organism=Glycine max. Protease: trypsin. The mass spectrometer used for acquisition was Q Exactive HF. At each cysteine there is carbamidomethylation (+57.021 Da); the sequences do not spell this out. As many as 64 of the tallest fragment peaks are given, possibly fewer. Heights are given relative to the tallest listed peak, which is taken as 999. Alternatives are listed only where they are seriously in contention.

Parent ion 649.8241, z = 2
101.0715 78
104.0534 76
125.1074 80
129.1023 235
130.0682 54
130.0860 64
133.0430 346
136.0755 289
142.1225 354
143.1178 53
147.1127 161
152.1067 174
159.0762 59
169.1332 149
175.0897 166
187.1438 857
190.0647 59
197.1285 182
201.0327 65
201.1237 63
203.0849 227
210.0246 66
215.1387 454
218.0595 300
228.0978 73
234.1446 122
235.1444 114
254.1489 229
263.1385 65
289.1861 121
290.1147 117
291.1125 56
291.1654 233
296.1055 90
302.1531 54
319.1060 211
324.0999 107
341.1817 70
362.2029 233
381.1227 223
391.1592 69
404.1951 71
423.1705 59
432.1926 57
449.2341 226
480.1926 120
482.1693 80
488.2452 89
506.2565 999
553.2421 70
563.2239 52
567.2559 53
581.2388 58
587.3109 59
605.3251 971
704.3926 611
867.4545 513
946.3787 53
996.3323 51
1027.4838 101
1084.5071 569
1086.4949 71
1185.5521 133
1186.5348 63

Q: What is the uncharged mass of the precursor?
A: Subtract 1.00728 from the m/z and multiply the result by 2: 1297.634 Da.

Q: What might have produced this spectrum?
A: LTGCYVVGSAGSK
ID confidence: confident

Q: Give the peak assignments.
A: {"y6": 506.2565, "y7": 605.3251, "a2": 187.1438, "y8": 704.3926, "y11": 1084.5071, "y9": 867.4545, "b2": 215.1387, "Imm-C(cam)": 133.0430, "internal GC": 218.0595, "Imm-Y": 136.0755, "y1-18": 129.1023, "y3": 291.1654, "y4": 362.2029, "b3-18": 254.1489, "y5": 449.2341, "internal GCY": 381.1227, "internal TGC": 319.1060, "b2-18": 197.1285, "y1": 147.1127, "y12": 1185.5521, "y2": 234.1446, "internal GCYV": 480.1926, "internal YV-28": 235.1444, "internal CY": 324.0999, "y10": 1027.4838, "internal CY-28": 296.1055, "y6-18": 488.2452, "internal TGCY": 482.1693, "a4": 404.1951, "internal YV": 263.1385, "y1-17": 130.0860, "internal TG": 159.0762, "y7-18": 587.3109, "internal GC-28": 190.0647, "internal CYV": 423.1705, "b4": 432.1926}

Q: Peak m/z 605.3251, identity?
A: The peak at m/z 605.3251 comes from y7, that is, the last 7 residues (VGSAGSK), charge 1+.

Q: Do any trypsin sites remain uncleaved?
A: No, none.

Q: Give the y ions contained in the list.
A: y1, y2, y3, y4, y5, y6, y7, y8, y9, y10, y11 and y12.

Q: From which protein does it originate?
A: Enoyl reductase (ER) domain-containing protein (GLYMA_03G098900, I1JMF7), residues 175 to 187 (not unique: other genes encoding it, 2).